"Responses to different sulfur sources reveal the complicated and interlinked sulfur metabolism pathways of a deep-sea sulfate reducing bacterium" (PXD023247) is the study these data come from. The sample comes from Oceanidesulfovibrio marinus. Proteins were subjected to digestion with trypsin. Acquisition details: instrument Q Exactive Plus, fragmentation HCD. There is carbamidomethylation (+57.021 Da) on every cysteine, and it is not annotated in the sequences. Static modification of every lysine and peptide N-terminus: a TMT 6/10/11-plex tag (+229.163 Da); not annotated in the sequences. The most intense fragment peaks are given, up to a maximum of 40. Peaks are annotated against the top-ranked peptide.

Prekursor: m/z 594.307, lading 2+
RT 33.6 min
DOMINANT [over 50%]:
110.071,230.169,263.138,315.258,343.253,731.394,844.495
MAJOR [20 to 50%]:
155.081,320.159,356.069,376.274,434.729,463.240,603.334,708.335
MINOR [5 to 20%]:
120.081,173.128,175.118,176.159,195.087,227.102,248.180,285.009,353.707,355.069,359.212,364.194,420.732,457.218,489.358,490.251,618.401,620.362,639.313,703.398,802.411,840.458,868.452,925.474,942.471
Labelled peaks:
| m/z | ion |
|---|---|
| 263.138 | y2+ +PF |
| 320.159 | y3+ +G |
| 457.218 | y4+ +H |
| 359.212 | b1+ +E |
| 490.251 | b2+ +M |
| 603.334 | b3+ +L |
| 731.394 | b4+ +Q |
| 868.452 | b5+ +H |
| 434.729 | b5++ |
| 925.474 | b6+ +G |
| 463.240 | b6++ |
| 703.398 | a4+ |
| 840.458 | a5+ |
| 110.071 | imm H |
| 120.081 | imm F |
| 230.169 | intact tag |
Assignment: EMLQHGPF
Confidence: almost certain, 99%
Other possibilities: n/a
PTMs: only the fixed ones
Cleavages seen: 6 of 7
Neutral mass: 1186.599 Da
Termini: one end was not made by the enzyme
Order taken from the database: P7-F8